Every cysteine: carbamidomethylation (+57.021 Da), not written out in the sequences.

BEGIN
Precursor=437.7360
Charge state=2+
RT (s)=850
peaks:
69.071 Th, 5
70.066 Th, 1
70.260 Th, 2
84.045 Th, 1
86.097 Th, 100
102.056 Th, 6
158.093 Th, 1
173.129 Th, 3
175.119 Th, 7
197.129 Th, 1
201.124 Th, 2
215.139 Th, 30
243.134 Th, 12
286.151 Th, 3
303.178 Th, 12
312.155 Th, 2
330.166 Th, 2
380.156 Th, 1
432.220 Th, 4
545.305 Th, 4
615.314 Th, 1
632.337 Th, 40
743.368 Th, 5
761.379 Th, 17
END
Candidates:
1. IESLEQR (low, 60%)
2. LESLEQR (very low, 35%)
I/L variants: identical fragment masses.
Observed mass: 873.457 Da
Matched peaks for the leading candidate:
mz,ion
84.045,imm E-H2O
86.097,imm L/I
102.056,imm E
158.093,y1-NH3
173.129,internal SL-CO
175.119,y1
201.124,internal SL
215.139,a2
243.134,b2
286.151,y2-NH3
303.178,y2
312.155,b3-H2O
330.166,b3
432.220,y3
545.305,y4
615.314,y5-NH3
632.337,y5
743.368,y6-H2O
761.379,y6

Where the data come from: The digestion used trypsin. Method used for fragmentation: HCD.